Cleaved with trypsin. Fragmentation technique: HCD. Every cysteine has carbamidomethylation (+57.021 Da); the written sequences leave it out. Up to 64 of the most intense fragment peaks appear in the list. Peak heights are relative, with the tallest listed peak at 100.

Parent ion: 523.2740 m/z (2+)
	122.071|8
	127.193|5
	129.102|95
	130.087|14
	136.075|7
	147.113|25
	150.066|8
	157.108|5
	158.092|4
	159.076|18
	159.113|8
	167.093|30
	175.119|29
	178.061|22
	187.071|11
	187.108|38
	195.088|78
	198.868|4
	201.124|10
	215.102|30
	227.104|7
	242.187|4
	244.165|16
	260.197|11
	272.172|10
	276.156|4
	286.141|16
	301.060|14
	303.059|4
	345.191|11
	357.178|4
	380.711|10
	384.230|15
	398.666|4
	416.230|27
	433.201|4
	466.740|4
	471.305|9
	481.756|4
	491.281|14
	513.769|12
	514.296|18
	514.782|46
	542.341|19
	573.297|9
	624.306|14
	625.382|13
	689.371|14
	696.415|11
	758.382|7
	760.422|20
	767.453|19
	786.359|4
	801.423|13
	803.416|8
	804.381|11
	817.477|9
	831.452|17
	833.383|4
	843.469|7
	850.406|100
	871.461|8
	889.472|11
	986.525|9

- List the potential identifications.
  DVAAM(+15.99)AAKPR (prob. 0.90)

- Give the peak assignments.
  y_1 at 175.12, y_2 at 272.17, y_4 at 471.31, y_5 at 542.34, y_6 at 689.37, y_6^2+ at 345.19, y_7 at 760.42, y_7^2+ at 380.71, y_8 at 831.45, y_8^2+ at 416.23, b_2 at 215.10, b_3 at 286.14, b_4 at 357.18, y_1-H2O at 157.11, y_1-NH3 at 158.09, y_6-CH4SO at 625.38, y_7-CH4SO at 696.42, y_8-CH4SO at 767.45, y_8-CH4SO^2+ at 384.23, a_2 at 187.11, parent-CH4SO^2+ at 491.28

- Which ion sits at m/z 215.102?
  It is b_2 at m/z 215.102: the first 2 residues (DV), charge 1+.

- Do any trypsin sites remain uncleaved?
  None were missed.